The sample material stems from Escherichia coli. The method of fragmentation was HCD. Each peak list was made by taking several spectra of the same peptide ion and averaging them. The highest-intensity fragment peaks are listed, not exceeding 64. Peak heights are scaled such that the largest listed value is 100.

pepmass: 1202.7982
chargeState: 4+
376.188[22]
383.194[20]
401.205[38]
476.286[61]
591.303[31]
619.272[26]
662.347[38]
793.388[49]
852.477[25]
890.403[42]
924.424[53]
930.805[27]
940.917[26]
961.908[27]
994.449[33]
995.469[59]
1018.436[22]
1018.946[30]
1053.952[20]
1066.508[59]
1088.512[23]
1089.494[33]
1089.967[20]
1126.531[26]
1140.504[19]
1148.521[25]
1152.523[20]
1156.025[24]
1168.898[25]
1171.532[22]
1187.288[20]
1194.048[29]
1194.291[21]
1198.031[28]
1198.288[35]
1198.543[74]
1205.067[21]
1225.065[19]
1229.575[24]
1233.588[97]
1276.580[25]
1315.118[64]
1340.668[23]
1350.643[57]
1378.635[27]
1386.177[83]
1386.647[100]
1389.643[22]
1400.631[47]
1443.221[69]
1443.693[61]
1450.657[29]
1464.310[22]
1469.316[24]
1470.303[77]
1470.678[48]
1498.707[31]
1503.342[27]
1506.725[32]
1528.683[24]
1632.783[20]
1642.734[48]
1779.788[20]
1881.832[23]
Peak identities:
401.205  int ADTI
476.286  y4
591.303  y5
662.347  y6
793.388  y7
890.403  y16^2
924.424  y8
940.917  y17^2
995.469  y9
1018.946  b19^2
1066.508  y10
1089.494  y20-NH3^2
1148.521  y21^2
1198.288  parent-H2O^4
1198.543  parent-NH3^4
1205.067  y22^2
1229.575  y11
1386.647  y25^2
1400.631  y13
1506.725  b28-NH3^2
1528.683  y14
1642.734  y15
1779.788  y16
Candidate peptides:
#1 LTGC[Carbamidomethyl]NPGWGC[Carbamidomethyl]EGAINHQLAAYELTNTVTHNQGNYAAMMADTISR (0.90)
Modifications: carbamidomethylation on C4 and carbamidomethylation on C10; Molecular formula: C202H311N61O68S4; Calculated mass: 4807.1636 Da; Source protein: Glycine betaine/proline betaine-binding periplasmic protein (proX, P0AFM2); Stretches of unproven order: L1-A19, A20-E22, T24-V27, G32-N33, T41-R44